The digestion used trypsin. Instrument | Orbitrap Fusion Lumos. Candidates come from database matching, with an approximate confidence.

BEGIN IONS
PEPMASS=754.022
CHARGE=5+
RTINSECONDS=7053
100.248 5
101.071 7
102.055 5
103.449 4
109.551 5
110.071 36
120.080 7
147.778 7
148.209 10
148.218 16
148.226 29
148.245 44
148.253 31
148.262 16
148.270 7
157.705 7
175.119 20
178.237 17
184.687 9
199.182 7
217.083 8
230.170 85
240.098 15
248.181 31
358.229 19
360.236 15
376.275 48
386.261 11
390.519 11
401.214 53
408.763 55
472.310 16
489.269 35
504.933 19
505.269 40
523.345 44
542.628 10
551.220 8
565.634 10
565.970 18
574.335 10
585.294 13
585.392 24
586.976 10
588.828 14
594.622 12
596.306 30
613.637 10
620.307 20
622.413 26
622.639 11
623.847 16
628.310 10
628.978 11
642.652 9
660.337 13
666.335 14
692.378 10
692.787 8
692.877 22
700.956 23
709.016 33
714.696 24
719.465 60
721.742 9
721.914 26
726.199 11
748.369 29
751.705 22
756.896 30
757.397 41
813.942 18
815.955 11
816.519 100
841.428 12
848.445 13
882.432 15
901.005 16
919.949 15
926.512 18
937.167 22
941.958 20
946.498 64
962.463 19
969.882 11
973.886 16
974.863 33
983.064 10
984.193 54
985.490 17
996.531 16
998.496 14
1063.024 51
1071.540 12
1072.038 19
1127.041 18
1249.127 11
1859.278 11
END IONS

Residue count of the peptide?
It contains 26 residues.

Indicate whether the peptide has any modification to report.
Yes, it bears a TMT 6/10/11-plex tag on the N-terminus, a TMT 6/10/11-plex tag on K20 and a TMT 6/10/11-plex tag on K26.

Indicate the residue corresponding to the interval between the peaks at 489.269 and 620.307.
The spacing comes out at 131.038. That corresponds to methionine (M), residue mass 131.040.

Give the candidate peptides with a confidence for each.
[TMT6plex]-QMMQVDEHARPQTTLEQLNK[TMT6plex]LPPVFK[TMT6plex]
Reliability: 99%

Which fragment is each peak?
101.071  Q immonium
102.055  E immonium
110.071  H immonium
120.080  F immonium
230.170  whole tag
358.229  b1
360.236  y4^2+
376.275  y1
408.763  y5^2+
472.310  int(NK[TMT6plex])
489.269  b2
523.345  y2
585.392  int(LNK[TMT6plex])
594.622  b13^3+
620.307  b3
622.413  y3
628.310  b14^3+
700.956  y8^2+
709.016  b16^3+
719.465  y4
748.369  b4
751.705  b17^3+
816.519  y5
882.432  b13-H2O^2+
941.958  b14^2+
946.498  b20^3+
962.463  b6
973.886  y21^3+
984.193  b21^3+
998.496  b15^2+
1063.024  b16^2+

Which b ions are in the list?
b1, b2, b3, b4, b6, b13, b14, b15, b16, b17, b20 and b21.